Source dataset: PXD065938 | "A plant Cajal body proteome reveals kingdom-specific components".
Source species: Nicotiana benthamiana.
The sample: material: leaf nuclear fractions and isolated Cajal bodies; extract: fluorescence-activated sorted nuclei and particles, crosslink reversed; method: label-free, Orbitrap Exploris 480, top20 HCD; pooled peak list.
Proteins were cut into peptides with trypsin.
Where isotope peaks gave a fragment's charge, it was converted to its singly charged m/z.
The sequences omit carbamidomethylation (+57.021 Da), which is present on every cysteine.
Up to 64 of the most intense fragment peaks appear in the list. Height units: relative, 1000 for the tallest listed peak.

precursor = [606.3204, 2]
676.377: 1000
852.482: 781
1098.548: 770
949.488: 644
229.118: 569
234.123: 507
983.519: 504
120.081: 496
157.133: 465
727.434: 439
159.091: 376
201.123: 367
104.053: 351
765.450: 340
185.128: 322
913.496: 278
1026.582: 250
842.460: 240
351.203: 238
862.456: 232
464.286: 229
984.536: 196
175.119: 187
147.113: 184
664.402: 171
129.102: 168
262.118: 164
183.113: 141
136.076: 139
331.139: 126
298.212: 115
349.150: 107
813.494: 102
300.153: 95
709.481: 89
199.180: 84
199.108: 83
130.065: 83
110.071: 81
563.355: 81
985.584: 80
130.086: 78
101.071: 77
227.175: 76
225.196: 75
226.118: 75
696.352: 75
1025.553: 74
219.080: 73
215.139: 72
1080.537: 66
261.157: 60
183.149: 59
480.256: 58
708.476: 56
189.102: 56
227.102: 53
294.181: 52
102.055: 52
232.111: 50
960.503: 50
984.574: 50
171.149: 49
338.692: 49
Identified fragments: 147.11 (y1), 294.18 (y2), 351.20 (y3), 464.29 (y4), 563.36 (y5), 664.40 (y6), 765.45 (y7), 852.48 (y8), 983.52 (y9), 1098.55 (y10), 229.12 (b2), 129.10 (y1-H2O), 130.09 (y1-NH3), 1080.54 (y10-H2O), 201.12 (a2), 104.05 (imm. M), 120.08 (imm. F)
Top candidate: IDMSTTVLGFK (secure, 99%)
Calculated monoisotopic mass: 1210.6268 Da
Precursor error: -0.4 ppm
Matched intensity: 41%
Backbone bonds with an ion: 10 of 10
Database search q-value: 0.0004
Order not shown by the fragments: none